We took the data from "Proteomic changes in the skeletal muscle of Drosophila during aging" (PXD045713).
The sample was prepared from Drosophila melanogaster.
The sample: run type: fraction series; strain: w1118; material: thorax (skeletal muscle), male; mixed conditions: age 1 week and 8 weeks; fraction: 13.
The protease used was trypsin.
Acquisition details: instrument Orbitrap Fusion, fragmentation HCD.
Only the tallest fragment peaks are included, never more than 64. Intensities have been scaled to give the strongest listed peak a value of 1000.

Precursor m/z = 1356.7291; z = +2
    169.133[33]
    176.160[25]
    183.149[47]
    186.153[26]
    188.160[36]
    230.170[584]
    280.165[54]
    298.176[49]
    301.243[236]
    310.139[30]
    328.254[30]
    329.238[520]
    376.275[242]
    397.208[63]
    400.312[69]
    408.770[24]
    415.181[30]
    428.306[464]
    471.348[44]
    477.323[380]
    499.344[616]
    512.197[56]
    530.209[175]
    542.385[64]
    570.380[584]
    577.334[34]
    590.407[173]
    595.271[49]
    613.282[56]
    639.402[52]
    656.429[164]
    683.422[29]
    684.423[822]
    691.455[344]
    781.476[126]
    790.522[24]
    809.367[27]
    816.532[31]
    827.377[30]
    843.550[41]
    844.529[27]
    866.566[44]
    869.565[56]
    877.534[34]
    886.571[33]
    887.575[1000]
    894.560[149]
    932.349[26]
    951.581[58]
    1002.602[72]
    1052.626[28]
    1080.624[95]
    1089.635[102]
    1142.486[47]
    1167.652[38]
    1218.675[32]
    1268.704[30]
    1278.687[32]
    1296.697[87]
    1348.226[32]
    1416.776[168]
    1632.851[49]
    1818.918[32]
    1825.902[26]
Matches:
1) [TMT6plex]-VVAANPIGESEPTESDPVTITK[TMT6plex], highly likely, 90%
Mods: a TMT 6/10/11-plex tag on the N-terminus and a TMT 6/10/11-plex tag on K22
Monoisotopic mass: 2711.4635 Da
Matched intensity: 92%
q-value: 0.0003
From protein: Titin (sls, Q9I7U4)
Species: Drosophila melanogaster
Matched peaks: {"230.170": "cleaved tag", "280.165": "int. PVT-H2O", "298.176": "int. PVT", "301.243": "a1", "329.238": "b1", "376.275": "y1", "397.208": "int. PIGE", "400.312": "a2", "415.181": "int. SEPT", "428.306": "b2", "471.348": "a3", "477.323": "y2", "499.344": "b3", "530.209": "int. PTESD", "542.385": "a4", "570.380": "b4", "590.407": "y3", "613.282": "int. PIGESE", "656.429": "a5", "684.423": "b5", "691.455": "y4", "781.476": "b6", "790.522": "y5", "866.566": "a7", "869.565": "y6-H2O", "877.534": "b7-NH3", "887.575": "y6", "894.560": "b7", "951.581": "b8", "1002.602": "y7", "1052.626": "a9", "1080.624": "b9", "1089.635": "y8", "1167.652": "b10", "1218.675": "y9", "1268.704": "a11", "1278.687": "b11-H2O", "1296.697": "b11", "1348.226": "prec-NH3++", "1416.776": "y11", "1632.851": "y13", "1818.918": "y15", "1825.902": "b16"}